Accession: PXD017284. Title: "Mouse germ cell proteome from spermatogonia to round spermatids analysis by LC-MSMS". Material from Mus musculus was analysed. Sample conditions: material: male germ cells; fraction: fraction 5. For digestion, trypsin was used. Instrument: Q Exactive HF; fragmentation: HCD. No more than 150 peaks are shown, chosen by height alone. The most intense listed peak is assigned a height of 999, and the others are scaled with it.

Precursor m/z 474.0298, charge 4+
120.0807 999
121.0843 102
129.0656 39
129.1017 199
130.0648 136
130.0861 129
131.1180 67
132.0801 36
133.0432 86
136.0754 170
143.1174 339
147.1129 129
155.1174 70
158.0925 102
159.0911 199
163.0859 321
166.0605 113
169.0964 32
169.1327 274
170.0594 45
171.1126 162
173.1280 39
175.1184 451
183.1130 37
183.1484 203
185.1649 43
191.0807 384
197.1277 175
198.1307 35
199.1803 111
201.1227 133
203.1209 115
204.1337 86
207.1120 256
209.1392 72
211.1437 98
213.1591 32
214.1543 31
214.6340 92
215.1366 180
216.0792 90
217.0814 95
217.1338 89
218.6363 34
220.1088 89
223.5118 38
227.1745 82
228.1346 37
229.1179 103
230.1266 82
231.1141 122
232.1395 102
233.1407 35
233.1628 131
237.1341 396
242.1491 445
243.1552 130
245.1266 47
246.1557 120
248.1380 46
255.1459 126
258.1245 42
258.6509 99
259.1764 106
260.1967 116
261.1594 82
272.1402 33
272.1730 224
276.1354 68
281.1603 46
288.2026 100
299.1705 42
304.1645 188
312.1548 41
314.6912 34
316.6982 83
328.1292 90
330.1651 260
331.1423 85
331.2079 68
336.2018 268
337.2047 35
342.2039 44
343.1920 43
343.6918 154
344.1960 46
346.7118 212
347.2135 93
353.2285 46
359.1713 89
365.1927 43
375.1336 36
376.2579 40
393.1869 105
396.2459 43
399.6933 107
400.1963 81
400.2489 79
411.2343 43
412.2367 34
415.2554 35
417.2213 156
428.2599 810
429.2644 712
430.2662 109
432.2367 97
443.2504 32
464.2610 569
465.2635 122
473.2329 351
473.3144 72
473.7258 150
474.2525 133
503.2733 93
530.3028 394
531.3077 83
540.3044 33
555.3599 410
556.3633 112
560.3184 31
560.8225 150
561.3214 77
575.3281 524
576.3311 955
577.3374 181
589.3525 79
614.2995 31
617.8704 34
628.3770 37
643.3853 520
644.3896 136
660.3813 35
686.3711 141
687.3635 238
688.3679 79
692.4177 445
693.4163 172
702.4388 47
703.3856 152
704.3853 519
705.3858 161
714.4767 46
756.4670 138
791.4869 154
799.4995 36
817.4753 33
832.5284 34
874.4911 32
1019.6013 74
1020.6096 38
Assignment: VHVQPVITDLVHGLLPR
Match confidence: firm, 99%
Modifications: none; Molecular formula: C87H145N25O22; Bond coverage: 12 of 16; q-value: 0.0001
Peak annotations:
464.2610,b4
175.1184,y1
692.4177,y6
555.3599,y5
237.1341,b2
336.2018,b3
330.1651,int(ITD)
272.1730,y2
346.7118,y6^2+
693.4163,y6 iso1
791.4869,y7
560.8225,y10^2+
255.1459,y2-17
465.2635,b4 iso1
556.3633,y5 iso1
158.0925,y1-17
347.2135,y6^2+ iso1
561.3214,y10^2+ iso1
1019.6013,y9
209.1392,a2
281.1603,b5^2+
365.1927,int(HVQ)
396.2459,y7^2+
312.1548,int(ITD-18)
1020.6096,y9 iso1
660.3813,b6
337.2047,b3 iso1
443.2504,int(ITDL)